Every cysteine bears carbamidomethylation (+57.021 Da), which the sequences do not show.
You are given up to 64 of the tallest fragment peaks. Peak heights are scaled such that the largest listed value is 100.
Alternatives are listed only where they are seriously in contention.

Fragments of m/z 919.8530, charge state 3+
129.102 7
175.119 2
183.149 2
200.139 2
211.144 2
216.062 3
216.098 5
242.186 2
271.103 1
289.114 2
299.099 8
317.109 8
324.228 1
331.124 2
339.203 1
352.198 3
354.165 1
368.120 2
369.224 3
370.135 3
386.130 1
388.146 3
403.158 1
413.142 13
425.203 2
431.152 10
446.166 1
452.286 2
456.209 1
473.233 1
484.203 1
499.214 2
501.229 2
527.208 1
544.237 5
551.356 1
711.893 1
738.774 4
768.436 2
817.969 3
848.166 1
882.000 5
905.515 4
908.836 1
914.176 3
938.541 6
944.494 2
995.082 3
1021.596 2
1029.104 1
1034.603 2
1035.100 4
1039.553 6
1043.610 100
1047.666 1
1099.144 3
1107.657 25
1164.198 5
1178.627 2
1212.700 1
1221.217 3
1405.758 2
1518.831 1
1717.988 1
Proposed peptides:
* [Carbamyl]-GDTNIKPILQVINIRPITTGNSPPR [0.99]
Mods: carbamylation on the N-terminus | Theoretical neutral mass: 2756.5297 Da | Error: +2.7 ppm | Protein's organism: Homo sapiens | Precursor neutral mass: 2756.537 Da | Order not fixed by the main ion series: G1-D2, N13-R15, P16-S22
Matched peaks: 175.119 [y1], 369.224 [y3], 1039.553 [y10], 711.893 [y13++], 768.436 [y14++], 817.969 [y15++], 882.000 [y16++], 938.541 [y17++], 995.082 [y18++], 1043.610 [y19++], 1107.657 [y20++], 1164.198 [y21++], 1221.217 [y22++], 848.166 [y23+++], 216.062 [b2], 317.109 [b3], 431.152 [b4], 544.237 [b5], 352.198 [y3-NH3], 1178.627 [y11-NH3], 1405.758 [y13-NH3], 1518.831 [y14-NH3], 1034.603 [y19-H2O++], 1035.100 [y19-NH3++], 1099.144 [y20-NH3++], 1212.700 [y22-NH3++], 299.099 [b3-H2O], 413.142 [b4-H2O], 527.208 [b5-NH3], 289.114 [a3], 403.158 [a4], 914.176 [prec-NH3+++], 183.149 [internal PI-CO], 211.144 [internal PI], 216.098 [internal TN], 242.186 [internal IK], 324.228 [internal PIL], 331.124 [internal DTN], 452.286 [internal PILQ], 551.356 [internal PILQV]

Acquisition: The sample comes from Homo sapiens. Sample conditions: clinical group: histologically normal; time: adult; material: natural killer cells; extract: basic reversed-phase peptide fractionation; method: basic reversed-phase fractionation, LTQ Orbitrap Elite; fraction: 09. Digestion protease: trypsin. Ion dissociation was performed by HCD.